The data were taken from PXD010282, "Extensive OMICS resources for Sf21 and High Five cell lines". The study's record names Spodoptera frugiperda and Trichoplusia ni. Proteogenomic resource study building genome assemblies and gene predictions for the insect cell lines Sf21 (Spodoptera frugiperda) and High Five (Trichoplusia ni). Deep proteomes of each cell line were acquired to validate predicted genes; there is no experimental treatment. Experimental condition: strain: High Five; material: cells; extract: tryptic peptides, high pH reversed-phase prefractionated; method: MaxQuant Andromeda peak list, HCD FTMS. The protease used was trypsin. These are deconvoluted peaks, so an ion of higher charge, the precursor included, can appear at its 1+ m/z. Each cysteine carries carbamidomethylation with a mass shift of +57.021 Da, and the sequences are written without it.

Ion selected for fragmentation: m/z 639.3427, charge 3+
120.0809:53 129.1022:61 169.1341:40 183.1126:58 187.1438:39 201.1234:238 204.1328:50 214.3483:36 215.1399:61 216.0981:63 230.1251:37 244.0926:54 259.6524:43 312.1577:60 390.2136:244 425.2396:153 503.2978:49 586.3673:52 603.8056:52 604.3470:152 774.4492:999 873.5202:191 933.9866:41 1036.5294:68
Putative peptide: EVTLVDNSGGAVGLTLWGK, very likely, 90%
Modifications: none | Calculated monoisotopic mass: 1915.0051 Da | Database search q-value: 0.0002 | From protein: Replication protein A subunit (LOC113498438, A0A7E5W1Q7) | Protein positions: 330-348 | Species: Trichoplusia ni | Order not shown by the fragments: E1-A11, G13-L14, G18-K19
What each peak is:
129.10  y1-H2O
187.14  internal TL-CO
201.12  a2
204.13  y2
215.14  internal TL
312.16  b3-H2O
390.21  y3
425.24  b4-H2O
503.30  y4
604.35  y5
774.45  y7
873.52  y8